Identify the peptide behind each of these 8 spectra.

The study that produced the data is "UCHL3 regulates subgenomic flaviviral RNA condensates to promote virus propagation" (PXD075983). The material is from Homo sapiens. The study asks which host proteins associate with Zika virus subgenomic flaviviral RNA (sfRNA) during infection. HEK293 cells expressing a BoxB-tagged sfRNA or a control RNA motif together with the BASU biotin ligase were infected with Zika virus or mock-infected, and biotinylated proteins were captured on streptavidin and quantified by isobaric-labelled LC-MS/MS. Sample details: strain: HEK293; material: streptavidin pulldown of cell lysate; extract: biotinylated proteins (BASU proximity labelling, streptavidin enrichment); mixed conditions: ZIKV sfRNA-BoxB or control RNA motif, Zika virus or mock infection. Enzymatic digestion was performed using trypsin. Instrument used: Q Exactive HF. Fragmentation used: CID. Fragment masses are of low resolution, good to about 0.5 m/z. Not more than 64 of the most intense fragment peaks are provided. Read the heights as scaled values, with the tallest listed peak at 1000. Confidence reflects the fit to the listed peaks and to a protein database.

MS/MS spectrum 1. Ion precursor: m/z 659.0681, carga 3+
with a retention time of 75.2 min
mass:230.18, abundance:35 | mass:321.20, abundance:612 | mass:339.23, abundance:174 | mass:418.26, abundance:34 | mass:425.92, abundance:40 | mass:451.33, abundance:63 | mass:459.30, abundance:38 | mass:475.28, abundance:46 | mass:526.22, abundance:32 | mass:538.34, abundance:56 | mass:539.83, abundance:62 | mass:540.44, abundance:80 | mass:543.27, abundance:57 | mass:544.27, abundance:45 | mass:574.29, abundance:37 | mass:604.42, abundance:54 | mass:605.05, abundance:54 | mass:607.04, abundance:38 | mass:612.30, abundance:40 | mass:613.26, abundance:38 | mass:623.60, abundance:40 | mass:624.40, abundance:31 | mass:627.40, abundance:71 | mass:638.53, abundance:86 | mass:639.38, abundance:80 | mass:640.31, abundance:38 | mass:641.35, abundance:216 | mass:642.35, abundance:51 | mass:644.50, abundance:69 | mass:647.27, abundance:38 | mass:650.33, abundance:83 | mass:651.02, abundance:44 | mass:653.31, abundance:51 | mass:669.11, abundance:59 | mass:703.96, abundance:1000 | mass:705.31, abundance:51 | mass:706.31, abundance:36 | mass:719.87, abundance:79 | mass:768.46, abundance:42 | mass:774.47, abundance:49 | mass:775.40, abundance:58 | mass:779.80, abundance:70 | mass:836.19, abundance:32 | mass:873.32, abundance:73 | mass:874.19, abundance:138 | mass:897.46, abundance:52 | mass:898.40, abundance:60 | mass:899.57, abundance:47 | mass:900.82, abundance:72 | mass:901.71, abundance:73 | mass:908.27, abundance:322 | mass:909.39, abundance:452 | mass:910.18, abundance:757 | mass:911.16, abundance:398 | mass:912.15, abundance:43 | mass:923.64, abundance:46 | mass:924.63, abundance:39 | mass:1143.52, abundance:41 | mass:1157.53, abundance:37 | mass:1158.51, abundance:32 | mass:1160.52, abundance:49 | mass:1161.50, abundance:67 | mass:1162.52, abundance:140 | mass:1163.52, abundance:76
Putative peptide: [TMTpro]-LK[TMTpro]VEEETSK[TMTpro]
Estimated probability: 90%
Identified fragments: 418.26 [b1]; 451.33 [y1]; 538.34 [y2]; 539.83 [b4++]; 604.42 [b5++]; 669.11 [b6++]; 768.46 [y4]; 897.46 [y5]

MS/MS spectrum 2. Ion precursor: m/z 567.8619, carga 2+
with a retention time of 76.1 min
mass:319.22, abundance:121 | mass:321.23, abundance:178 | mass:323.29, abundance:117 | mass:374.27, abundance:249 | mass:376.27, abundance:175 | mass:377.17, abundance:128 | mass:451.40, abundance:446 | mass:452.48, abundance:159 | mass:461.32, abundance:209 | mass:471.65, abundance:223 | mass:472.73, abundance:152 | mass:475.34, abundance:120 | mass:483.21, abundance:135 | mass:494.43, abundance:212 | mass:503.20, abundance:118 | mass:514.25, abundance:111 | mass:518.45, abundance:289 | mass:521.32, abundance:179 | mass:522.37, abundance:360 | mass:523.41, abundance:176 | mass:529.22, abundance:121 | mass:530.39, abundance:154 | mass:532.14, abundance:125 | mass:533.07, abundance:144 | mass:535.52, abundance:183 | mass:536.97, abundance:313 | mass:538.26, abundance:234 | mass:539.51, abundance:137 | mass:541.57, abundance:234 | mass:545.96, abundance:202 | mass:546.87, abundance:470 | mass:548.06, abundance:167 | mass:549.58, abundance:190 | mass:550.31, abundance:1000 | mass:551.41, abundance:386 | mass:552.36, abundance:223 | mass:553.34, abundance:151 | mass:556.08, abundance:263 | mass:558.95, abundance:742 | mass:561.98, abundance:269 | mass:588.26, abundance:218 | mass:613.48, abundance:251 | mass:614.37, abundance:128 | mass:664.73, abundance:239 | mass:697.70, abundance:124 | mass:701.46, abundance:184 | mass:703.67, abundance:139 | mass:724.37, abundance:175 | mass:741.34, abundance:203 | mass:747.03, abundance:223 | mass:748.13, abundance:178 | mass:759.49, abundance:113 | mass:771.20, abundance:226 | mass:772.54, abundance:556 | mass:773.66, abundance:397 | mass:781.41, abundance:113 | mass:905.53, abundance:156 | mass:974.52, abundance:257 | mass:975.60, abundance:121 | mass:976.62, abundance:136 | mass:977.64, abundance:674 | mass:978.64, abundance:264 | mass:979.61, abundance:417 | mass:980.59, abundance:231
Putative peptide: [TMTpro]-AVLIASTR
Estimated probability: 95%
Identified fragments: 376.27 [b1]; 475.34 [b2]; 558.95 [precursor-H2O++]; 588.26 [b3]; 701.46 [b4]; 759.49 [y7]; 772.54 [b5]

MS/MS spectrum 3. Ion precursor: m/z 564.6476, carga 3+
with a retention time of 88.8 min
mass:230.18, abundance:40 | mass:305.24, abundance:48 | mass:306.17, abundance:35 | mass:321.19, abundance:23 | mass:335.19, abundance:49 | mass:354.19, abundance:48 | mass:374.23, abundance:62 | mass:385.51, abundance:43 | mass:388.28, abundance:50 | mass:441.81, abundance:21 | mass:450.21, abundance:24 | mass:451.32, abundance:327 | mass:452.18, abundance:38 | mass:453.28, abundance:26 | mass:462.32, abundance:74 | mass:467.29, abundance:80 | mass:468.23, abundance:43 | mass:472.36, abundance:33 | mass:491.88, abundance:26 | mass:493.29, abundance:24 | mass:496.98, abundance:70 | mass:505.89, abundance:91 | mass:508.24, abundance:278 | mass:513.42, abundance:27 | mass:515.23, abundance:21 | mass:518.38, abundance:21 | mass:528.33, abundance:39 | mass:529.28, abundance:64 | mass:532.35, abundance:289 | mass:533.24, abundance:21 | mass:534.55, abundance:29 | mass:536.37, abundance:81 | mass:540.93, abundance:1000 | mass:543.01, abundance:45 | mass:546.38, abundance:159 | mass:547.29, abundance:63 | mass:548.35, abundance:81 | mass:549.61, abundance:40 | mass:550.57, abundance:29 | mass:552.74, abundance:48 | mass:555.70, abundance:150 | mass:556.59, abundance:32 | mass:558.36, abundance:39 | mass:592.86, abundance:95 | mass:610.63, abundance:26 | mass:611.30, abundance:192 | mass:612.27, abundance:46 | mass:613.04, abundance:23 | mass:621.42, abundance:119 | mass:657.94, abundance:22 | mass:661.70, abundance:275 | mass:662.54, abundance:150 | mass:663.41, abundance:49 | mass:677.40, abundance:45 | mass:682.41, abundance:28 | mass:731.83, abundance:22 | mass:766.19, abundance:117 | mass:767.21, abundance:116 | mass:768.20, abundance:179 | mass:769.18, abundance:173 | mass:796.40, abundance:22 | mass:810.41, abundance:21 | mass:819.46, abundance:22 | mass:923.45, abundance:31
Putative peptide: [TMTpro]-TQEFLSAC[Carbamidomethyl]K[TMTpro]
Estimated probability: 90%
Identified fragments: 441.81 [y5++]; 451.32 [y1]; 452.18 [y1 M+1]; 505.89 [b6++]; 515.23 [y6++]; 532.35 [b7-H2O++]; 540.93 [b7++]; 611.30 [y2]; 612.27 [y2 M+1]; 621.42 [b8++]; 682.41 [y3]; 810.41 [b4]; 923.45 [b5]

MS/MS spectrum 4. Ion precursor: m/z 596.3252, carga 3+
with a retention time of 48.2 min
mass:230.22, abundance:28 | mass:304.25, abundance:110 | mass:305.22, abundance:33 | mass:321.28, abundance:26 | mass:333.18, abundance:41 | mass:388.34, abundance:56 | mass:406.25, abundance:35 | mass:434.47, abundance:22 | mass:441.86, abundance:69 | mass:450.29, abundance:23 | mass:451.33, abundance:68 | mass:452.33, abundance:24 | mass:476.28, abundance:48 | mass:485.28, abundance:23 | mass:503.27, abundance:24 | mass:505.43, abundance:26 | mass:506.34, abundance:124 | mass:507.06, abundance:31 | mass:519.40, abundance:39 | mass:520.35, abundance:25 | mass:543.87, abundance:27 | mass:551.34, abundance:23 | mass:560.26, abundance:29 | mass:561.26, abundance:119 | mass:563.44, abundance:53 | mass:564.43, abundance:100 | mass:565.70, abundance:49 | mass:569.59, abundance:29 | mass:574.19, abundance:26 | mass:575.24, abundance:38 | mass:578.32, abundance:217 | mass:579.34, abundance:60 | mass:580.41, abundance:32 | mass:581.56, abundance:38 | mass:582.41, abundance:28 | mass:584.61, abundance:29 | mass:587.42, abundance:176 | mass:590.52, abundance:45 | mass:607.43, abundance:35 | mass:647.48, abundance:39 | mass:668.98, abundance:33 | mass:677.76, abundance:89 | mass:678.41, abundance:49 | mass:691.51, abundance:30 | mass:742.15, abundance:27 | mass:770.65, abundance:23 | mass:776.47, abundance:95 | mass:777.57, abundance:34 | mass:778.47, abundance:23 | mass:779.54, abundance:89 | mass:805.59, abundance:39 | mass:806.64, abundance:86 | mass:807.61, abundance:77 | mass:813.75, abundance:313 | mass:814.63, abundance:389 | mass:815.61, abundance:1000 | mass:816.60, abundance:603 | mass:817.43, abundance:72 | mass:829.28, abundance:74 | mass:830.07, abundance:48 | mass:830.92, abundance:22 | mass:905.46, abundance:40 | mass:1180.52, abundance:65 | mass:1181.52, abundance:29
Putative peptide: [TMTpro]-TLQEEC[Carbamidomethyl]DRK[TMTpro]
Estimated probability: 90%
Identified fragments: 304.25 [y2++]; 406.25 [b1]; 441.86 [y4++]; 451.33 [y1]; 452.33 [y1 M+1]; 506.34 [y5++]; 519.40 [b2]; 607.43 [y2]; 647.48 [b3]; 668.98 [b8++]; 691.51 [y8++]; 776.47 [b4]; 777.57 [b4 M+1]; 905.46 [b5]; 1180.52 [b7]; 1181.52 [b7 M+1]

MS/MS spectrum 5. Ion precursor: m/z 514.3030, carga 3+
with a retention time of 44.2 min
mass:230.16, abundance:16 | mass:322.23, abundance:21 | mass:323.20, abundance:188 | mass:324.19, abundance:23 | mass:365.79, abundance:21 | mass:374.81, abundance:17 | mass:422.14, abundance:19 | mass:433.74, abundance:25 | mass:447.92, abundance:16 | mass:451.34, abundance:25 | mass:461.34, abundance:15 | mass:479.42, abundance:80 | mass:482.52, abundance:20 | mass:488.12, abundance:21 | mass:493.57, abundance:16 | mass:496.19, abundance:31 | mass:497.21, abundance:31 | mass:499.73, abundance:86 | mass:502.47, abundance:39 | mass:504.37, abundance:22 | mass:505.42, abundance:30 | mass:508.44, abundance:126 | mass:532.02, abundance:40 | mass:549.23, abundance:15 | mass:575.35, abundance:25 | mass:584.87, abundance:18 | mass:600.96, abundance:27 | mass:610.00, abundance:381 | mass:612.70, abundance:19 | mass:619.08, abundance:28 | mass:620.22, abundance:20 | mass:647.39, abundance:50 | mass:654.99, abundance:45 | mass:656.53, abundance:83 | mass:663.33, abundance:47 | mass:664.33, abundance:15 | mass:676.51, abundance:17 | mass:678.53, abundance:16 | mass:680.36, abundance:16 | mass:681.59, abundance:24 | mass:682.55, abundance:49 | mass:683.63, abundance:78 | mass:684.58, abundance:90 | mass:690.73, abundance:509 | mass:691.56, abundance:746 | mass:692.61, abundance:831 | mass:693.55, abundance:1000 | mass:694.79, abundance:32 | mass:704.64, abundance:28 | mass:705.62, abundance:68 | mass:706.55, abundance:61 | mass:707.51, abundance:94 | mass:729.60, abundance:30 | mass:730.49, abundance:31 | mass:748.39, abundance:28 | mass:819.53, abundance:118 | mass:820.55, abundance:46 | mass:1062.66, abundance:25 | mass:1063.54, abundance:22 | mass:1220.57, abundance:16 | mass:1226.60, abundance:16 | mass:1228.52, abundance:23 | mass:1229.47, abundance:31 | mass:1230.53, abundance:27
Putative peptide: [TMTpro]-SSPATADK[TMTpro]R
Estimated probability: 90%
Identified fragments: 365.79 [b5-H2O++]; 451.34 [a2]; 479.42 [b2]; 508.44 [precursor-H2O+++]; 532.02 [y7++]; 575.35 [y8++]; 647.39 [b4]; 730.49 [b5-H2O]; 748.39 [b5]; 819.53 [b6]; 820.55 [b6 M+1]; 1062.66 [y7]

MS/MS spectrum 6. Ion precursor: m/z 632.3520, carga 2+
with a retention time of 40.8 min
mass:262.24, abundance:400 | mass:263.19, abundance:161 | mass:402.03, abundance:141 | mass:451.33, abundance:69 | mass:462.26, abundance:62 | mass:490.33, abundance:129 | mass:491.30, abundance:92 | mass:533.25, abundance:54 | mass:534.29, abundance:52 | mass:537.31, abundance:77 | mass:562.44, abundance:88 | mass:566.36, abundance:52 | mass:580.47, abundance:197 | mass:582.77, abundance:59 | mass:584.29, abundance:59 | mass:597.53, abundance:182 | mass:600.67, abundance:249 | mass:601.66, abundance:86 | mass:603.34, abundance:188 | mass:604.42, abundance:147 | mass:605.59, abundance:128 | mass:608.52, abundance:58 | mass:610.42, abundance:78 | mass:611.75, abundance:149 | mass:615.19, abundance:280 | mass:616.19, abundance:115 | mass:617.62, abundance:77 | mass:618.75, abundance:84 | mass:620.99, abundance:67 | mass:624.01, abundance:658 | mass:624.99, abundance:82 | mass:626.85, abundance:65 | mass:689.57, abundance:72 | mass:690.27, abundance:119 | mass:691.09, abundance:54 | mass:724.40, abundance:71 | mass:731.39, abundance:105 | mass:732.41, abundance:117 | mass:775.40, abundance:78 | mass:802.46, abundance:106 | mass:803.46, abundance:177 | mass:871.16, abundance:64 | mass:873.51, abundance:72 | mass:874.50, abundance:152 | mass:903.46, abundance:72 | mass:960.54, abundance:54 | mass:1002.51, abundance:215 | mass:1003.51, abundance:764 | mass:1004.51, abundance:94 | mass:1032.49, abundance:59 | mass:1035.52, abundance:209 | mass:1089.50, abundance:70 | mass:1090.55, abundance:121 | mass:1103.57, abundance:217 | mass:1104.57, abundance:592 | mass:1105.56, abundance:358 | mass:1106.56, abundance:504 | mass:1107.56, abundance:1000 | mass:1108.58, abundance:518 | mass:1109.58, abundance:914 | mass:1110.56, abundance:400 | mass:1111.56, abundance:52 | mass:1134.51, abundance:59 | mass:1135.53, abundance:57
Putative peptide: [TMTpro]-GQLQAAESR
Estimated probability: 90%
Identified fragments: 262.24 [y2]; 490.33 [b2]; 533.25 [y5]; 603.34 [b3]; 731.39 [b4]; 802.46 [b5]; 873.51 [b6]; 1002.51 [b7]; 1089.50 [b8]

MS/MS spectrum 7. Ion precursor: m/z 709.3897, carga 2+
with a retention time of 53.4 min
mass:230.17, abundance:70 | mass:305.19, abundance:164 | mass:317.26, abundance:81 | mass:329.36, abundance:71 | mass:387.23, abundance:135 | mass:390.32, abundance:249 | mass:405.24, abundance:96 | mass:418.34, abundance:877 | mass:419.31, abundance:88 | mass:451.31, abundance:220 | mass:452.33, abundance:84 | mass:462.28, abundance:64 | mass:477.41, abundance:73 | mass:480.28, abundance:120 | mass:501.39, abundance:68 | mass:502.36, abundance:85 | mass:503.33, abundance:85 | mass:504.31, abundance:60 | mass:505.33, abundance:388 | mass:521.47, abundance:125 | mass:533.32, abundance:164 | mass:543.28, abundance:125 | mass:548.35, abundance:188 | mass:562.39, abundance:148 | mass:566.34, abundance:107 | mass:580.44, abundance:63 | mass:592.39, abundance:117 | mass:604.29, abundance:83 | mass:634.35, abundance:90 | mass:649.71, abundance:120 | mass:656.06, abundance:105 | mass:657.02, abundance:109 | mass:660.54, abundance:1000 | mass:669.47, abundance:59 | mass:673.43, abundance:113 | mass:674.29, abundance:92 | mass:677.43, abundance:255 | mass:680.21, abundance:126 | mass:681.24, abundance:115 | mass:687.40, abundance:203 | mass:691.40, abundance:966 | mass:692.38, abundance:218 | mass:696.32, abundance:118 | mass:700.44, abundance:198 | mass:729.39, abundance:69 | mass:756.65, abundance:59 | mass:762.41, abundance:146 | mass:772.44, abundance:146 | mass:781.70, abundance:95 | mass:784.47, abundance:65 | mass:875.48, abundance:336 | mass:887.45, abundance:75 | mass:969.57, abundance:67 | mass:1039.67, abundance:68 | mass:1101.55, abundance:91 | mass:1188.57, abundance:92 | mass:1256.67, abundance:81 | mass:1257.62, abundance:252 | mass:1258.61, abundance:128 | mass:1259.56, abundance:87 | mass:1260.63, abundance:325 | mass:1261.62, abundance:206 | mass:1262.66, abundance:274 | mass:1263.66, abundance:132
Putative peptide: [TMTpro]-GSGGAGALPEAAR
Estimated probability: 99%
Identified fragments: 317.26 [y3]; 543.28 [y5]; 634.35 [b5]; 673.43 [b6-H2O]; 691.40 [b6]; 692.38 [b6 M+1]; 700.44 [precursor-H2O++]; 762.41 [b7]; 784.47 [y8]; 875.48 [b8]; 969.57 [y11]; 1039.67 [y12-NH3]; 1101.55 [b10]

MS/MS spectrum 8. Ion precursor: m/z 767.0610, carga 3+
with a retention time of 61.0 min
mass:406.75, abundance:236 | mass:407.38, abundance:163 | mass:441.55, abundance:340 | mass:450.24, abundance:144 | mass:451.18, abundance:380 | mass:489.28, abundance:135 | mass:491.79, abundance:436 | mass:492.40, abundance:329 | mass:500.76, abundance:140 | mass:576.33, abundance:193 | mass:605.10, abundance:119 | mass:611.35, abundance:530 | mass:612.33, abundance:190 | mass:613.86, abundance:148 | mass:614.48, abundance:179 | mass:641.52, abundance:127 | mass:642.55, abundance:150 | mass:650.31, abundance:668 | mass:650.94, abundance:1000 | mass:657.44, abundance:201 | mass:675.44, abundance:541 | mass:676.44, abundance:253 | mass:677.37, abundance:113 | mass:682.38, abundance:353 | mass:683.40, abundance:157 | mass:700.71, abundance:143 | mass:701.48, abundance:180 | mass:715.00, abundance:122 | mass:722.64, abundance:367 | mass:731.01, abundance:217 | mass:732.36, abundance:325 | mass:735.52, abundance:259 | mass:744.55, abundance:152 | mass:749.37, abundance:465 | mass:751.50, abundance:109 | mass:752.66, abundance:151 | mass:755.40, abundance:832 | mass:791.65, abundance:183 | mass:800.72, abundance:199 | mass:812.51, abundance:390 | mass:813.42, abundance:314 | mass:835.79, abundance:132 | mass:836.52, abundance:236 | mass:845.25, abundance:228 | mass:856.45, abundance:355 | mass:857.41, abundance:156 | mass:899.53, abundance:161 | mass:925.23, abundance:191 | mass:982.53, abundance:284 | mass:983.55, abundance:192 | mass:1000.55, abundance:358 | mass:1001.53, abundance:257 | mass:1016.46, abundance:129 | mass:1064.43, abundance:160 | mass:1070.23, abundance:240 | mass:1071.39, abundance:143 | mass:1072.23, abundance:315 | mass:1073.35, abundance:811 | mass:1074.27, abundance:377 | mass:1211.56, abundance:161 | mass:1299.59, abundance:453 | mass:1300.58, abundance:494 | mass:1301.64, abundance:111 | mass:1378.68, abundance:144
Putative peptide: [TMTpro]-AISVHSTPEGC[Carbamidomethyl]SSAC[Carbamidomethyl]K[TMTpro]
Estimated probability: 99%
Identified fragments: 406.75 [b5++]; 450.24 [b6++]; 451.18 [y1]; 489.28 [b2]; 500.76 [b7++]; 576.33 [b3]; 611.35 [y2]; 612.33 [y2 M+1]; 613.86 [b9++]; 642.55 [b10++]; 650.31 [y9++]; 657.44 [b4-H2O]; 675.44 [b4]; 676.44 [b4 M+1]; 682.38 [y3]; 683.40 [y3 M+1]; 700.71 [y10++]; 722.64 [b11++]; 735.52 [y11-H2O++]; 744.55 [y11++]; 812.51 [b5]; 845.25 [b14++]; 856.45 [y5]; 857.41 [y5 M+1]; 899.53 [b6]; 925.23 [b15++]; 982.53 [b7-H2O]; 983.55 [b7-H2O M+1]; 1000.55 [b7]; 1001.53 [b7 M+1]; 1016.46 [y6]; 1073.35 [y7]; 1074.27 [y7 M+1]; 1299.59 [y9]